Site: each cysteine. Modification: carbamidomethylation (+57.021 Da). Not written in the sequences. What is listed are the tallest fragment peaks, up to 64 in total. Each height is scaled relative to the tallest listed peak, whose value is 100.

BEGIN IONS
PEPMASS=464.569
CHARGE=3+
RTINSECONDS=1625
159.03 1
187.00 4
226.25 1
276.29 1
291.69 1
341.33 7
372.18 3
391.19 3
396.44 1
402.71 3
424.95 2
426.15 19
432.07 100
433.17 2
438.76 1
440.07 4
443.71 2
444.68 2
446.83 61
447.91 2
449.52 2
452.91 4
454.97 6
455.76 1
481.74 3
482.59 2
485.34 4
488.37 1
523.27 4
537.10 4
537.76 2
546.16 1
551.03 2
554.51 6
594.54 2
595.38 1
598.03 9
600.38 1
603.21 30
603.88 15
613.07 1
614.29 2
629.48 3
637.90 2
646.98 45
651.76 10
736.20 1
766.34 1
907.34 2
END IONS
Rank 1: VSDQNS(+79.97)PVLPKK 99%
Theoretical neutral mass: 1390.6857 Da
Intensity explained: 56%
Backbone bonds with an ion: 7 of 11
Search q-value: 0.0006
Protein match: Ubiquitin carboxyl-terminal hydrolase 24 (Usp24, B1AY13)
Organism: Mus musculus
Peak labels: 187.00 b2, 341.33 y6^2+, 372.18 y3, 402.71 y10^3+, 424.95 y7^2+, 432.07 parent-H3PO4^3+, 481.74 y8^2+, 485.34 y4, 554.51 y10-H3PO4^2+, 598.03 y11-H3PO4^2+, 603.21 y10^2+, 646.98 y11^2+

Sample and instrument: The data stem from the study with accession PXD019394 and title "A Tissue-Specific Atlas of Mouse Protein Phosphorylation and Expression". The sample was obtained from Mus musculus. Conditions of this sample: run type: fraction series; material: testis; extract: phosphopeptides, SCX-IMAC enrichment; fraction: 9. For digestion, trypsin was used. Instrument: LTQ Orbitrap, CID. Fragments were measured at unit resolution, so match them within 0.5 m/z.